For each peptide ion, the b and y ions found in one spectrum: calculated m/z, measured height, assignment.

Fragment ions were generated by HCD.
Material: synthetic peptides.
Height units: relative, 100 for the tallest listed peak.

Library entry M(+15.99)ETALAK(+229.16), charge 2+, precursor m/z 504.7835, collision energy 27
277.085 <51>[b2]  366.744 <3>[y5^2]  376.276 <46>[y1]  378.133 <23>[b3]  447.313 <100>[y2]  449.170 <21>[b4]
560.397 <58>[y3]  562.254 <13>[b5]  631.434 <46>[y4]  633.291 <5>[b6]  732.482 <49>[y5]  861.524 <3>[y6]

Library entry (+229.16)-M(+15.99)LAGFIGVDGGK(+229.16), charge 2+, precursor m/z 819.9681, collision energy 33
376.276 <12>[y1]  377.206 <24>[b1]  433.297 <8>[y2]  490.319 <100>[y3]  561.327 <16>[b3]  605.346 <20>[y4]
618.348 <4>[b4]  704.414 <8>[y5]  761.435 <44>[y6]  765.417 <12>[b5]  874.520 <16>[y7]  878.501 <8>[b6]
1021.588 <4>[y8]  1078.609 <16>[y9]  1149.618 <16>[b9]  1262.731 <8>[y11]

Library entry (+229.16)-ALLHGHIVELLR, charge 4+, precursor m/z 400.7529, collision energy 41
175.119 <61>[y1]  288.203 <21>[y2]  301.207 <75>[b1]  332.721 <18>[b4^2]  361.232 <13>[b5^2]  401.287 <31>[y3]
414.291 <100>[b2]  429.761 <15>[b6^2]  527.375 <93>[b3]  530.330 <48>[y4]  629.398 <19>[y5]  664.434 <36>[b4]
721.456 <51>[b5]  742.482 <7>[y6]  879.541 <1>[y7]  936.562 <3>[y8]

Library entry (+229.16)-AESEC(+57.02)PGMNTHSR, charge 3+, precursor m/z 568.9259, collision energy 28
175.119 <3>[y1]  200.109 <2>[y3^2]  250.632 <2>[y4^2]  262.151 <9>[y2]  301.207 <1>[b1]  307.654 <3>[y5^2]
373.174 <5>[y6^2]  399.210 <9>[y3]  401.685 <3>[y7^2]  430.250 <9>[b2]  450.211 <100>[y8^2]  500.258 <13>[y4]
517.282 <15>[b3]  530.227 <18>[y9^2]  614.300 <38>[y5]  646.325 <88>[b4]  722.313 <3>[b11^2]  745.341 <14>[y6]
765.829 <2>[b12^2]  802.362 <28>[y7]  806.355 <66>[b5]  899.415 <76>[y8]  960.429 <14>[b7]  1059.446 <2>[y9]
1091.470 <1>[b8]  1306.561 <1>[b10]

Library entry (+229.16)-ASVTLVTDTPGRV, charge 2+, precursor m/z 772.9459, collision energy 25
301.207 <10>[b1]  388.239 <5>[b2]  428.262 <8>[y4]  487.308 <10>[b3]  529.309 <100>[y5]  588.355 <6>[b4]
701.440 <9>[b5]  714.406 <14>[b12^2]  745.384 <8>[y7]  800.508 <12>[b6]  844.452 <4>[y8]  901.556 <3>[b7]
957.536 <2>[y9]  1016.583 <60>[b8]  1058.584 <7>[y10]  1117.630 <8>[b9]  1157.652 <2>[y11]  1244.684 <5>[y12]

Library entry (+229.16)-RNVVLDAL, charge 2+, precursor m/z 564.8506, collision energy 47
132.102 <60>[y1]  203.139 <24>[y2]  349.729 <62>[b4^2]  386.271 <22>[b1]  406.271 <25>[b5^2]  463.785 <100>[b6^2]
500.314 <26>[b2]  599.383 <40>[b3]  698.451 <36>[b4]  811.535 <6>[b5]  926.562 <21>[b6]

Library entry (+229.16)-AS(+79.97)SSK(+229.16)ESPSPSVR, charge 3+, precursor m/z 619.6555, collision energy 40
175.119 <100>[y1]  274.187 <7>[y2]  301.207 <25>[b1]  458.272 <24>[y4]  468.206 <4>[b2]  545.304 <11>[y5]
564.789 <9>[b6^2]  608.348 <10>[y9^2]  642.357 <35>[y6]  651.864 <25>[y10^2]  695.380 <26>[y11^2]  700.347 <9>[b9^2]
729.389 <35>[y7]  858.432 <9>[y8]

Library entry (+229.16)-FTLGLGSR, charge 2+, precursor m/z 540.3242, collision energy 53
175.119 <100>[y1]  262.151 <10>[y2]  319.172 <12>[y3]  377.239 <63>[b1]  432.257 <5>[y4]  478.286 <67>[b2]
489.278 <10>[y5]  591.370 <21>[b3]  602.362 <6>[y6]  648.392 <41>[b4]  703.410 <5>[y7]  761.476 <2>[b5]